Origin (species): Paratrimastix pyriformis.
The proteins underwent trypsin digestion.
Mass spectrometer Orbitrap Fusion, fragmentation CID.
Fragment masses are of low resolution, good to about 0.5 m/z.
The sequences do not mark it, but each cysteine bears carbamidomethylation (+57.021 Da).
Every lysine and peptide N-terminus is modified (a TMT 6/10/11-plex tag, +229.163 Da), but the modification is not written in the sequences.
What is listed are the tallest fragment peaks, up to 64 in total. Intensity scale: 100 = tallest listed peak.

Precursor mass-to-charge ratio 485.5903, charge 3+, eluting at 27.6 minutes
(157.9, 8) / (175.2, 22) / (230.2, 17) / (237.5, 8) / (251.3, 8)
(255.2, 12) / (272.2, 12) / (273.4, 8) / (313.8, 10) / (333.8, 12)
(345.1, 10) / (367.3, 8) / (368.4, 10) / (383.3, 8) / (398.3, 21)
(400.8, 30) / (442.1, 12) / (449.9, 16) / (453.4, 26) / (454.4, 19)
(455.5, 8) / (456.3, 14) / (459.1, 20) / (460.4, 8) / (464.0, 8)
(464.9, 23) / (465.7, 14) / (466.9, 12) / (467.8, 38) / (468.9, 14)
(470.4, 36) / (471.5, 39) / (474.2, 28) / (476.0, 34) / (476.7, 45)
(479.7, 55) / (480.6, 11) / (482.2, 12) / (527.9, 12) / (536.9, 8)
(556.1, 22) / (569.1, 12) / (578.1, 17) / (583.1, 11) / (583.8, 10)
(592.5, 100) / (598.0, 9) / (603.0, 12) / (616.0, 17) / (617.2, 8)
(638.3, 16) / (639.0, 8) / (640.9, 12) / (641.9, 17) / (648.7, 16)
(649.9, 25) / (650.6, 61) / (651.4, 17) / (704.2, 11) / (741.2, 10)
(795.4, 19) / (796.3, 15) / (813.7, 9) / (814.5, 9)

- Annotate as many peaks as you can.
  y1 = 175.2 | y2 = 272.2 | y7^2 = 400.8 | y10^2 = 556.1 | b1 = 345.1 | b2^2 = 251.3 | b9^2 = 592.5 | b10^2 = 640.9 | y1-17 = 157.9 | y2-17 = 255.2 | b7-18^2 = 476.0 | precursor-18^3 = 479.7

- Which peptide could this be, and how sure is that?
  {"DRPGPSESQPR": "fairly high, 95%"}

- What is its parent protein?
  3'-5' exonuclease domain-containing protein (PAPYR_2681, A0ABQ8UNW7), residues 567 to 577.

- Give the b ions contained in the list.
  b1, b2, b9 and b10.